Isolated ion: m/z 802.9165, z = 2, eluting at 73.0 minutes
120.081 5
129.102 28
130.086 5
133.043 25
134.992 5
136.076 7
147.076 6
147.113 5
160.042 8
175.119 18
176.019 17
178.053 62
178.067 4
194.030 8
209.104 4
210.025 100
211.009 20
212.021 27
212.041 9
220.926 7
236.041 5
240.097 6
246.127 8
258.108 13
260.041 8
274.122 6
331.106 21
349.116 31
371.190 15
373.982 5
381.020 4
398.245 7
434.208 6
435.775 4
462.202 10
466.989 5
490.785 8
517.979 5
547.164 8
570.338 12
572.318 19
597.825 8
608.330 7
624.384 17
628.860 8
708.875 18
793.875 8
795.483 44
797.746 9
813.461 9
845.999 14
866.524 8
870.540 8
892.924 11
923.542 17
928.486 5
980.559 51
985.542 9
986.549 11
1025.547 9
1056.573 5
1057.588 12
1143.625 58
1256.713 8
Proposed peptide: STC[+57.0215]IYGGAPKGPQIR (prob. 99%)
Modified residues: carbamidomethylation on C3
Formula: C69H113N21O21S
Theoretical neutral mass: 1603.8141 Da
Error: +2.7 ppm
Backbone bonds with an ion: 9 of 14
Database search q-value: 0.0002
Residues the ladder does not order: S1-T2, P9-K10, G11-I14
Marked peaks: y1 (175.119), y5 (570.338), y7 (795.483), y7 2+ (398.245), y8 (866.524), y9 (923.542), y10 (980.559), y10 2+ (490.785), y11 (1143.625), y11 2+ (572.318), y12 (1256.713), y12 2+ (628.860), y13 2+ (708.875), b3 (349.116), b4 (462.202), b3-H2O (331.106), a4 (434.208), imm C(cam) (133.043), imm Y (136.076)

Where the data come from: The study's record names Homo sapiens and Mus musculus. The peptides come from proteins digested with trypsin. The peptides were measured on Q Exactive.